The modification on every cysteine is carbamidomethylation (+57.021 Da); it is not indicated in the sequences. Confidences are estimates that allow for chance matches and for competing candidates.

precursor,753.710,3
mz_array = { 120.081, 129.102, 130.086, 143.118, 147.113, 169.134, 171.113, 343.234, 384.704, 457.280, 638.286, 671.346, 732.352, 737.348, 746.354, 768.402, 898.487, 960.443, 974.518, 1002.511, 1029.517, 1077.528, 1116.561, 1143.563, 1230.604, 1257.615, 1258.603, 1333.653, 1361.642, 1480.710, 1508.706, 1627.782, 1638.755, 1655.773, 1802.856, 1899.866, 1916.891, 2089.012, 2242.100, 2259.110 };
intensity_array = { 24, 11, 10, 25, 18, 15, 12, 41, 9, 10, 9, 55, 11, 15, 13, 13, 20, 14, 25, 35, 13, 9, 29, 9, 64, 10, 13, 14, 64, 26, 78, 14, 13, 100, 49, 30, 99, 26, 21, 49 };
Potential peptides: {"AVSQREPPHNNMFFFNPVK": "99%"}
Modified residues: none
Calculated monoisotopic mass: 2258.1055 Da
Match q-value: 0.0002
Measured neutral mass: 2258.108 Da
Matched peaks: 120.081 -> imm. F, 129.102 -> y1-H2O, 130.086 -> y1-NH3, 143.118 -> a2, 147.113 -> y1, 171.113 -> b2, 343.234 -> y3, 384.704 -> b7^2+, 457.280 -> y4, 671.346 -> b6, 746.354 -> y12^2+, 768.402 -> b7, 898.487 -> y7, 974.518 -> a9, 1002.511 -> b9, 1029.517 -> y8, 1116.561 -> b10, 1143.563 -> y9, 1230.604 -> b11, 1257.615 -> y10, 1333.653 -> a12, 1361.642 -> b12, 1480.710 -> a13, 1508.706 -> b13, 1627.782 -> a14, 1638.755 -> b14-NH3, 1655.773 -> b14, 1802.856 -> b15, 1899.866 -> b16-NH3, 1916.891 -> b16, 2089.012 -> y17, 2259.110 -> precursor

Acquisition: Species listed for the study: Spodoptera frugiperda and Trichoplusia ni. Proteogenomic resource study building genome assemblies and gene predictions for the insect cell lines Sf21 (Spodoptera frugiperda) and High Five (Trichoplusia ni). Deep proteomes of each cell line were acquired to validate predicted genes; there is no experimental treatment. Sample conditions: strain: High Five; material: cells; extract: tryptic peptides, high pH reversed-phase prefractionated; method: MaxQuant Andromeda peak list, HCD FTMS. The sample was digested using trypsin. Multiply charged fragments may be listed at their singly charged m/z, since the data were charge-deconvoluted.